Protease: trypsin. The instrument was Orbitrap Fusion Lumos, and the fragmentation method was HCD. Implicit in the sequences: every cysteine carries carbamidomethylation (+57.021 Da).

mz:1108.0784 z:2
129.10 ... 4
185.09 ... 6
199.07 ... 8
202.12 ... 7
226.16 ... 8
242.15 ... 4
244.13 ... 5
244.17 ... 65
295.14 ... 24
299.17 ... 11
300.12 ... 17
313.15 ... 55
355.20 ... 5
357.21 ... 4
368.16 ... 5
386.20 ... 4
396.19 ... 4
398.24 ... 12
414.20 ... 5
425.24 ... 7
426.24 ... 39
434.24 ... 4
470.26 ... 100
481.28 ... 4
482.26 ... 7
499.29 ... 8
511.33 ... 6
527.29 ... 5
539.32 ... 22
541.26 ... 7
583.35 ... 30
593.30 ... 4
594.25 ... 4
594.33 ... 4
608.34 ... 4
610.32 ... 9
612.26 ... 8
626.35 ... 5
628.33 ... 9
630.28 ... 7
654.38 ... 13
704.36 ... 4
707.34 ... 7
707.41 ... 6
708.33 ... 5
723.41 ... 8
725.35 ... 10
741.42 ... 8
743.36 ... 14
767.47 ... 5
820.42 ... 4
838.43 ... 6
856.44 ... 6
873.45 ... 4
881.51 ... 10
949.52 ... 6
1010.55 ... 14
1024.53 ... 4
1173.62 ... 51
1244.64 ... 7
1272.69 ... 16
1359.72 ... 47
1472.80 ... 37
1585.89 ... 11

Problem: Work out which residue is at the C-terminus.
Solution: Lysine, symbol K.

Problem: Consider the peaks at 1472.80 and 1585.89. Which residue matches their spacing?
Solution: The peaks are 113.09 apart, matching leucine or isoleucine (L/I) with residue mass 113.08.

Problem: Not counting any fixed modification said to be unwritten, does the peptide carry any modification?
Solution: The answer is no.

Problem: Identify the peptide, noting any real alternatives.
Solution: {"DTTPSQILSVYENLALPEPK": "firm, 99%"}

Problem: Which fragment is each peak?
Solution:
y4: 470.26
y2: 244.17
internal PSQ: 313.15
y10: 1173.62
y12: 1359.72
internal PSQI: 426.24
y13: 1472.80
y5: 583.35
internal PSQ-H2O: 295.14
internal PSQIL: 539.32
b3-H2O: 300.12
y11: 1272.69
y9: 1010.55
b7: 743.36
y6: 654.38
internal NLA: 299.17
y14: 1585.89
b7-H2O: 725.35
y8: 881.51
y11-NH3(2+): 628.33
b6-H2O: 612.26
b2-H2O: 199.07
y2-H2O: 226.16
b6: 630.28
internal PS: 185.09
b8: 856.44
y17(2+): 949.52
b8-H2O: 838.43
internal TPSQ: 414.20
y3-H2O: 355.20
internal PSQILS: 626.35
y7: 767.47
internal QI: 242.15
b10-H2O: 1024.53
y1-H2O: 129.10

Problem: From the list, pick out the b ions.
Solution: b6, b7 and b8.

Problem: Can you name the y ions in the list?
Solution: y2, y4, y5, y6, y7, y8, y9, y10, y11, y12, y13, y14 and y17.